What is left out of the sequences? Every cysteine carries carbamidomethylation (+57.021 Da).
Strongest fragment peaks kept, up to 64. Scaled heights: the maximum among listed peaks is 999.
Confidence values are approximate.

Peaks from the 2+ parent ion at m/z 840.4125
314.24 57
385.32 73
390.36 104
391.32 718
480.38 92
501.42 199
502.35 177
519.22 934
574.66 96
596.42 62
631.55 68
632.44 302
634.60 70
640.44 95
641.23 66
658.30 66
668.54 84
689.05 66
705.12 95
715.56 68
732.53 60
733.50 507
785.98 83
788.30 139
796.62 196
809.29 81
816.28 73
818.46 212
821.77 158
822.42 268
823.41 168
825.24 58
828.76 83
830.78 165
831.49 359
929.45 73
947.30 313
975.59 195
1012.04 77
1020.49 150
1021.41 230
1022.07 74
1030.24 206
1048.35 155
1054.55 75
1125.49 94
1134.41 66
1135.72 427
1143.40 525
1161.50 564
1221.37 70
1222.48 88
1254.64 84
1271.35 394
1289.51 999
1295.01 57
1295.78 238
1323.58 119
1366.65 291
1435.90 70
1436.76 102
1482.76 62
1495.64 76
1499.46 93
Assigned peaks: [(391.32, "y3 +PLR[Label:13C(6)]"), (519.22, "y4 +Q"), (632.44, "y5 +L"), (733.50, "y6 +T"), (975.59, "y8 +EL"), (1135.72, "y9 +C"), (1295.78, "y10 +C"), (1366.65, "y11 +A"), (1495.64, "y12 +E"), (314.24, "b3 +SPE"), (385.32, "b4 +A"), (705.12, "b6 +CC"), (947.30, "b8 +EL"), (1048.35, "b9 +T"), (1161.50, "b10 +L"), (1289.51, "b11 +Q"), (501.42, "y4-H2O"), (715.56, "y6-H2O"), (816.28, "b7-H2O"), (929.45, "b8-H2O"), (1143.40, "b10-H2O"), (1482.76, "b13-NH3"), (831.49, "precursor-H2O++")]
Possible identities:
1) SPEACCELTLQPLR[Label:13C(6)] [0.99]
PTMs: a heavy SILAC label on R14
Chemical formula: C63[13C]6H116N20O24S2
Mass error: -0.6 ppm
Explained intensity: 61%
Bond coverage: 9 of 13
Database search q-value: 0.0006
Protein's organism: Mus musculus
Measured neutral mass: 1678.810 Da

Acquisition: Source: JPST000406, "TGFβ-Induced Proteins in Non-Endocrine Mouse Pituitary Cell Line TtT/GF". Sample: Mus musculus. The study asks which proteins are induced by TGFβ in the mouse pituitary cell line TtT/GF, which has folliculostellate and pericyte-like properties. SILAC was used: vehicle-treated cells in light medium were mixed with heavy-labelled cells treated with TGFβ or with the TGFβ receptor I inhibitor SB431542, in three experiments, with fractionated samples measured twice. Conditions of this sample: strain: TtT/GF; material: cultured cells; silac mix: vehicle (light) and SB431542 TGFβ receptor I inhibitor (heavy); fraction: fraction 3. The peptides come from proteins digested with trypsin. Data acquired on LTQ Orbitrap. Low-resolution MS/MS; allow 0.5 m/z on fragment masses.